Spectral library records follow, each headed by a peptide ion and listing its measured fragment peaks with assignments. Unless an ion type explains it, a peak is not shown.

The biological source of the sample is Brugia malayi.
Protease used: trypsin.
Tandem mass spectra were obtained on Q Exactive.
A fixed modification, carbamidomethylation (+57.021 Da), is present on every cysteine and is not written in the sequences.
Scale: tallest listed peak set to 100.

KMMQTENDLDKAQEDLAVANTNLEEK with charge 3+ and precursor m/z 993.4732
<peaks>
101.071|14 (immonium Q)
102.055|7 (immonium E)
104.053|12 (immonium M)
129.102|100 (y1-H2O)
130.086|9 (y1-NH3)
147.112|8 (y1)
258.144|10 (y2-H2O)
276.155|9 (y2)
358.161|7 (internal-EDL)
387.187|11 (y3-H2O)
405.198|8 (y3)
703.325|9 (b12²⁺)
733.369|12 (y6)
749.328|12 (b6)
767.350|11 (b13²⁺)
847.416|16 (y7)
889.385|10 (b15²⁺)
918.451|23 (y8)
978.405|9 (b8)
981.445|13 (b17²⁺)
987.800|19 (parent-NH3³⁺)
1017.516|13 (y9)
1088.555|9 (y10)
1089.554|10 (y10+i)
1206.508|14 (b10)
</peaks>
Assignment confidence: 0.99